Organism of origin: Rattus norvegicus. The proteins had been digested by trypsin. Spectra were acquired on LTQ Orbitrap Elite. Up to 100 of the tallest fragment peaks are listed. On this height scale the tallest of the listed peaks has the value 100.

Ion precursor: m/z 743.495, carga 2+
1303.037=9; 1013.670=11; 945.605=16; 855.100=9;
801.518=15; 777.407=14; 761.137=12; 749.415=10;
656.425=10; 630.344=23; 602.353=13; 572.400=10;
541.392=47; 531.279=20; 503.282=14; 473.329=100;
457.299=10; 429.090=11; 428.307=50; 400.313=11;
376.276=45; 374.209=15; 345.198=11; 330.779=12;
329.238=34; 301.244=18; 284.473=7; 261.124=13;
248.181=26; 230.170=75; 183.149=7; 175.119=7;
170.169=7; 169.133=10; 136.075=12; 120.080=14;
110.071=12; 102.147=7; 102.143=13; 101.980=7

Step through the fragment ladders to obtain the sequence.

The precursor, m/z 743.495 with charge state 2+, has neutral mass 1484.975 Da.

Beginning at water plus a proton (19.018), read the y ions from the C-terminus:
y1 376.276: +357.258 = K(+229.16)
y2 473.329: +97.053 = P
y3 572.400: +99.071 = V
y 945.605: +373.205 = residues left unassigned
What remains between the final y ion and the whole peptide (MH+)? 540.38 = residues left unassigned

For the b series, read from the N-terminus and start from a proton (1.007):
b1 329.238: +328.231 = V with the terminal +229.16
b2 428.307: +99.069 = V
b3 541.392: +113.085 = L/I
b5 801.518: +260.126 = perhaps L/I + M(+15.99), or P + Y (order unknown)
b7 1013.670: +212.152 = perhaps L/I + V (order unknown)
How far from the last b ion to MH+ minus water? 454.30 = perhaps K(+229.16) + P (order unknown)

b 801.518 plus y 572.400 differs from the neutral mass plus two protons by 113.07 = L/I

So far the sequence reads [TMT6plex]-VVL<260.126>LVPK[TMT6plex], with masses in place of the unread parts. L = Leu or Ile.

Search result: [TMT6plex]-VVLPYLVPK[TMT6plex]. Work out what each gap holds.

Gap 260.126 -> PY (260.116)
The peptide's calculated mass is 1484.974 Da.

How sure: confident, 99%
Identified fragments:
- 136.075: imm(Y)
- 230.170: cleaved tag
- 261.124: int. PY
- 301.244: a1
- 329.238: b1
- 374.209: int. LPY
- 376.276: y1
- 400.313: a2
- 428.307: b2
- 473.329: y2
- 541.392: b3
- 572.400: y3
- 801.518: b5
- 945.605: y6
- 1013.670: b7